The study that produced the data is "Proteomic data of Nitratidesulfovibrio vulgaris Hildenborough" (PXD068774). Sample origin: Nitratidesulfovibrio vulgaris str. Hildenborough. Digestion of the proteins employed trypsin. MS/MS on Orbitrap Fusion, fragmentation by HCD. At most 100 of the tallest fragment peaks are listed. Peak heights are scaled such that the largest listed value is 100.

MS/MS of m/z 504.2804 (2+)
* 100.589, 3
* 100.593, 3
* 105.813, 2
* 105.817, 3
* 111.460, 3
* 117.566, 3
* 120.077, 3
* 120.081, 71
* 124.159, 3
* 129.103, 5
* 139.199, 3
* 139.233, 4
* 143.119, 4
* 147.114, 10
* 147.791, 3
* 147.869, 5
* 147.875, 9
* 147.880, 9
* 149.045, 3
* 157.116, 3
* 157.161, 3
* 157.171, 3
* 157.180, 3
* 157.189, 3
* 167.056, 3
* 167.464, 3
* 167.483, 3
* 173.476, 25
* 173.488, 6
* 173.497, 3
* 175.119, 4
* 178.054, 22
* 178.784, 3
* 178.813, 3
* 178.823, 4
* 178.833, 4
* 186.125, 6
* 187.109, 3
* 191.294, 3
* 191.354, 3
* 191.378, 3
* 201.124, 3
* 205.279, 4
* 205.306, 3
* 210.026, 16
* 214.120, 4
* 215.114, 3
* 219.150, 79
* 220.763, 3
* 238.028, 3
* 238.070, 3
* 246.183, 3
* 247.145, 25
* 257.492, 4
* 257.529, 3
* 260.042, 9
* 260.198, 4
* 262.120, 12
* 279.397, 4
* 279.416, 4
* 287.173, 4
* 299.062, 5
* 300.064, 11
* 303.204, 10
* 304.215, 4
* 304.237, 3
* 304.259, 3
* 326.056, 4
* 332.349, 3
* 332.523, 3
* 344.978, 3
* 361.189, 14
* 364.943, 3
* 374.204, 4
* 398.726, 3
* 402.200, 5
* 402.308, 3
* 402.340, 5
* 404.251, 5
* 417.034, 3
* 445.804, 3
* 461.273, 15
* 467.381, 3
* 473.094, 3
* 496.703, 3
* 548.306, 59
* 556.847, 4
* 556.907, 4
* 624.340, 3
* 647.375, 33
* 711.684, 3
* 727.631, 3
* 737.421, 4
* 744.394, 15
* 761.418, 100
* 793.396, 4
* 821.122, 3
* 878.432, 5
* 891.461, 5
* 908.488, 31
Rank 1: VFNVSGTGVK (0.99)
PTMs: none
Monoisotopic mass: 1006.5447 Da
Intensity explained: 60%
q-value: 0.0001
Organism: Nitratidesulfovibrio vulgaris
Neutral mass: 1006.546 Da
Stretches of unproven order: none
Interpreted peaks: 120.081 imm F, 129.103 y1-H2O, 147.114 y1, 186.125 int(NV-CO), 187.109 int(VS), 214.120 int(NV), 219.150 a2, 246.183 y2, 247.145 b2, 262.120 int(FN), 303.204 y3, 361.189 b3, 404.251 y4, 461.273 y5, 548.306 y6, 647.375 y7, 744.394 y8-NH3, 761.418 y8, 891.461 y9-NH3, 908.488 y9